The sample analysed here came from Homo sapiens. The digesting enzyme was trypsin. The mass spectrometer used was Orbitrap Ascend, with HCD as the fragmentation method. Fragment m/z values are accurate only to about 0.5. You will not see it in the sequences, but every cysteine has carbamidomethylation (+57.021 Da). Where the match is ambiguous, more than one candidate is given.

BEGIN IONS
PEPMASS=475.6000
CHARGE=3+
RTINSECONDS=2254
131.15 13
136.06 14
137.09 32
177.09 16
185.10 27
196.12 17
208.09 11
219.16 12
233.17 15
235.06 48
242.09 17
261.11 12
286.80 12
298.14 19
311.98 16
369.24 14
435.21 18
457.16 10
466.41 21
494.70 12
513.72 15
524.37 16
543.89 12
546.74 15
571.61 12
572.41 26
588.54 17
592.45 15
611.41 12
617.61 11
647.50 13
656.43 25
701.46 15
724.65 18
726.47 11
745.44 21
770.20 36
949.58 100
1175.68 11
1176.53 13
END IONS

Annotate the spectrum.
185.10 (y(1) +R[Label:13C(6)15N(4)]), 298.14 (y(2) +I), 524.37 (y(4) +PE), 611.41 (y(5) +S), 724.65 (y(6) +L), 949.58 (y(8) +PQ), 543.89 (y(9)^2 +H), 592.45 (y(10)^2 +P), 656.43 (y(11)^2 +Q), 242.09 (b(2) +LQ), 701.46 (b(6)), 466.41 (y(8)-H2O^2), 647.50 (y(11)-H2O^2)

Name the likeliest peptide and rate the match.
1. LQPHPQLSPEIR[Label:13C(6)15N(4)] (prob. 99%)

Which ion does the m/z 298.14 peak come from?
That's y(2) at m/z 298.14, in other words the last 2 residues (IR), charge 1+.

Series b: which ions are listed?
b2 and b6.

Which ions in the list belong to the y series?
y1, y2, y4, y5, y6, y8, y9, y10 and y11.